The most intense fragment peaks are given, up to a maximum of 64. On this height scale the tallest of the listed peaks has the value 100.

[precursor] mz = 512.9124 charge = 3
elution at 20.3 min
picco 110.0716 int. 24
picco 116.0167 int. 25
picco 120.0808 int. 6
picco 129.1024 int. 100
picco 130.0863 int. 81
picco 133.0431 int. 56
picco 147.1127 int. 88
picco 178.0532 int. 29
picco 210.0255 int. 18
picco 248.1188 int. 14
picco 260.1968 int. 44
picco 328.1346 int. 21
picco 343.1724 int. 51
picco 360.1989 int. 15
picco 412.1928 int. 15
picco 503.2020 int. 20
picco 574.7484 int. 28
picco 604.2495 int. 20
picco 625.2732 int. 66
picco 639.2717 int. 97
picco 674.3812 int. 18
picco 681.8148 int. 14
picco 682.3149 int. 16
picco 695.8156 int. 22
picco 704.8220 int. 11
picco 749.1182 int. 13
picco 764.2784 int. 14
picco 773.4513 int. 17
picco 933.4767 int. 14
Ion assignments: y1 = 147.1127; y2 = 260.1968; y5 = 674.3812; y6 = 773.4513; y7 = 933.4767; b3 = 343.1724; b4 = 503.2020; b5 = 604.2495; b6 = 764.2784; b9 2+ = 574.7484; b10 2+ = 639.2717; b11 2+ = 695.8156; y1-H2O = 129.1024; y1-NH3 = 130.0863; y11-H2O 2+ = 681.8148; Imm-C(cam) = 133.0431; y11-H2O 2+ M+1 = 682.3149
Putative peptide: RADC[Carbamidomethyl]TC[Carbamidomethyl]VEREIK (99%)
Modifications: carbamidomethylation on C4 and carbamidomethylation on C6 | Elemental formula: C60H105N21O22S2 | Mass error: -2.0 ppm | Bonds covered: 8 of 11 | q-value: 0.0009 | Order taken from the database: R1-D3, E8-R9

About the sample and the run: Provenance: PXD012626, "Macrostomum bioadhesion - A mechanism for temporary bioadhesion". Species: Macrostomum lignano. Conditions of this sample: strain: DV1; material: adhesive footprints. The peptides result from digestion with trypsin. Mass spectrometer: Q Exactive. Fragmentation method: HCD.